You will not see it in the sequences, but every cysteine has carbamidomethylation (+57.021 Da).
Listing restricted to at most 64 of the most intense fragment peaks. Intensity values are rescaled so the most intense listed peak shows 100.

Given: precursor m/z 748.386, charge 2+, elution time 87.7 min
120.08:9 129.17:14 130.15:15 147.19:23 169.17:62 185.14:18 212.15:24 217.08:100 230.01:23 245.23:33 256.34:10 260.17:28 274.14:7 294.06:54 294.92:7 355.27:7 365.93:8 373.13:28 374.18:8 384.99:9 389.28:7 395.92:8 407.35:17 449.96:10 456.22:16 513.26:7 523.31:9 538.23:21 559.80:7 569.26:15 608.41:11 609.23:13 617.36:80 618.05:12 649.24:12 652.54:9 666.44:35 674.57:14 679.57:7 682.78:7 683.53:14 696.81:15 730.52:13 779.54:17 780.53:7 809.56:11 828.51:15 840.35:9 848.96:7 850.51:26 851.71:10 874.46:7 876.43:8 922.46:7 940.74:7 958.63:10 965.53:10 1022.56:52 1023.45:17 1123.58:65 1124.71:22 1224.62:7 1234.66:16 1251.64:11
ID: LMQTGDALQMLFK
Assignment confidence: 99%
Mods: none; Elemental formula: C66H110N16O19S2; Calculated monoisotopic mass: 1494.7575 Da; Matched intensity: 63%; Cleavages seen: 11 of 12; Precursor neutral mass: 1494.757 Da; Order not shown by the fragments: L1-M2
Peak annotations: F immonium (120.08), y(1)-H2O (129.17), y(1)-NH3 (130.15), y(1) (147.19), a(2) (217.08), b(2) (245.23), y(2) (294.06), b(3)-H2O (355.27), b(3) (373.13), b(3) 13C (374.18), y(3)-H2O (389.28), y(3) (407.35), b(4)-H2O (456.22), b(5)-H2O (513.26), y(4) (538.23), y(11)-H2O 2+ (617.36), y(5) (666.44), y(12)-H2O 2+ (682.78), y(6) (779.54), y(6) 13C (780.53), y(7) (850.51), y(7) 13C (851.71), b(9) (958.63), y(8) (965.53), y(9) (1022.56), y(9) 13C (1023.45), y(10) (1123.58), y(10) 13C (1124.71), y(11)-NH3 (1234.66), y(11) (1251.64)

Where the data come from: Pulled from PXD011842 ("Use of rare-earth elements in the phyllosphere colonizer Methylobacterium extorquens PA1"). The sample derives from Methylorubrum extorquens PA1. Experimental condition: strain: PA1; material: bacterial cells. Cleaved with trypsin. The measurements used Orbitrap Fusion as the mass spectrometer and HCD for fragmentation. Fragments were measured at unit resolution, so match them within 0.5 m/z.